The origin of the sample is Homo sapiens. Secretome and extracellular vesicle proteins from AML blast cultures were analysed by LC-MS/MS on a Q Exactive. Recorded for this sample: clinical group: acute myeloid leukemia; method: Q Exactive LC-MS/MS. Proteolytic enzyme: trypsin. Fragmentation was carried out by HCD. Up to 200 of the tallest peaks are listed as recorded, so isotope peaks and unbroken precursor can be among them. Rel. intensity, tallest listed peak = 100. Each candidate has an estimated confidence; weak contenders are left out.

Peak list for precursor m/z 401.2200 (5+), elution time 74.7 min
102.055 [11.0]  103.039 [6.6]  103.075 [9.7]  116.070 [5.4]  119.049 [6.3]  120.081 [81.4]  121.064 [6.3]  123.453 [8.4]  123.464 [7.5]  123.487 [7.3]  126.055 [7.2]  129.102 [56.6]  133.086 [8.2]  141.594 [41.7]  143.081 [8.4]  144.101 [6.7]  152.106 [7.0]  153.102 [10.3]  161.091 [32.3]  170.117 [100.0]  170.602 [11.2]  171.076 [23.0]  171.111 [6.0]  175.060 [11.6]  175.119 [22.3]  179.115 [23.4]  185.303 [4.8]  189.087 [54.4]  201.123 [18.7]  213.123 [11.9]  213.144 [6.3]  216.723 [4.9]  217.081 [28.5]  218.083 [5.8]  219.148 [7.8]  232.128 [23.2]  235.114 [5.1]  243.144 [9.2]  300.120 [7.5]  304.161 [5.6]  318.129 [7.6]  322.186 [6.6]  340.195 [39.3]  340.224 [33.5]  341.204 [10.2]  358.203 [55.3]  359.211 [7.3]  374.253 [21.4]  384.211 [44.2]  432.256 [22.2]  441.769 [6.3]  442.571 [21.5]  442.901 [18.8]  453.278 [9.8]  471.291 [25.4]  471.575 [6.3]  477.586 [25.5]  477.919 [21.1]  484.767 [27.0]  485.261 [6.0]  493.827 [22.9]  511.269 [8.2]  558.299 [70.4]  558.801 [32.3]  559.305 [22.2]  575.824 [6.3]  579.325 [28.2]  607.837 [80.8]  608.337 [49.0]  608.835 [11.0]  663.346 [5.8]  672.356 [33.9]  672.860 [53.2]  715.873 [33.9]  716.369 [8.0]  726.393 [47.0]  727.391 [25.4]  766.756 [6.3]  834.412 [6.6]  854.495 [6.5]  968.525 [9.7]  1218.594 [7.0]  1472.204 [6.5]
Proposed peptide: KAASITSEVFNKFFKER (confidence 0.99)
Modifications: none; Theoretical neutral mass: 2001.0684 Da; Explained intensity: 63%; Bonds covered: 13 of 16; Protein's organism: Homo sapiens
Fragment ions: 102.06 = E immonium | 120.08 = F immonium | 143.08 = int AA | 161.09 = int TS-CO | 170.60 = b4-H2O++ | 171.08 = int TS-H2O | 175.12 = y1 | 189.09 = int TS | 201.12 = int SI | 217.08 = int SE | 218.08 = int SE isotope | 243.14 = int NK | 300.12 = int TSE-H2O | 304.16 = y2 | 318.13 = int TSE | 340.20 = b4-H2O | 358.20 = b4 | 432.26 = y3 | 453.28 = b5-H2O | 471.29 = b5 | 477.59 = y11+++ | 477.92 = y11+++ isotope | 484.77 = y7++ | 511.27 = y12+++ | 558.30 = y8++ | 558.80 = y8++ isotope | 559.31 = y8++ 2nd isotope | 579.33 = y4 | 607.84 = y9++ | 608.34 = y9++ isotope | 608.84 = y9++ 2nd isotope | 663.35 = y10-H2O++ | 672.36 = y10++ | 672.86 = y10++ isotope | 715.87 = y11++ | 716.37 = y11++ isotope | 726.39 = y5 | 727.39 = y5 isotope | 854.50 = y6 | 968.53 = y7